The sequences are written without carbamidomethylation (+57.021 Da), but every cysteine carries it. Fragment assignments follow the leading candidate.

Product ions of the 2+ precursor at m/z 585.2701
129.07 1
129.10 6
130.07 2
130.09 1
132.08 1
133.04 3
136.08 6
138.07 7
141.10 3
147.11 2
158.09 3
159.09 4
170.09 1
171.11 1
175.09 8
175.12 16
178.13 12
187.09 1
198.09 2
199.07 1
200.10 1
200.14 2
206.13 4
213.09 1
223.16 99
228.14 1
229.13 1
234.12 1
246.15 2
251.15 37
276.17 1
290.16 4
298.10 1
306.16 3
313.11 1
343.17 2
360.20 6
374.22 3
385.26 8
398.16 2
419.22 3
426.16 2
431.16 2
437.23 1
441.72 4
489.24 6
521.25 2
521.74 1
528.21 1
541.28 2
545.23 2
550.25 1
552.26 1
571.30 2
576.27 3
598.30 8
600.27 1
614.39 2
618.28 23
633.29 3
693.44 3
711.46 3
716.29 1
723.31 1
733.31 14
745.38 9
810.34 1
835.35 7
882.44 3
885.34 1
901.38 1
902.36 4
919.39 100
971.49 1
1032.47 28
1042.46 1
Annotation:
| m/z | ion |
|---|---|
| 175.12 | y1 |
| 246.15 | y2 |
| 360.20 | y3 |
| 489.24 | y4 |
| 618.28 | y5 |
| 733.31 | y6 |
| 919.39 | y7 |
| 1032.47 | y8 |
| 251.15 | b2 |
| 437.23 | b3 |
| 552.26 | b4 |
| 810.34 | b6 |
| 158.09 | y1-NH3 |
| 229.13 | y2-NH3 |
| 343.17 | y3-NH3 |
| 600.27 | y5-H2O |
| 716.29 | y6-NH3 |
| 901.38 | y7-H2O |
| 902.36 | y7-NH3 |
| 419.22 | b3-H2O |
| 223.16 | a2 |
| 576.27 | precursor-H2O++ |
| 431.16 | int. WDE |
| 159.09 | imm(W) |
Candidate sequences:
* HIWDEENAR: 99%
Modified residues: none
Mass error: -0.4 ppm
Explained intensity: 70%
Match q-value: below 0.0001
Protein match: Acyl-CoA dehydrogenase (Rmet_0944, Q1LPU6)

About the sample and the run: Organism: Cupriavidus metallidurans CH34. Conditions of this sample: medium: Tris-buffered mineral salt medium with sodium gluconate. Proteins were cut into peptides with trypsin. Which instrument and fragmentation? Orbitrap Exploris 480 and HCD.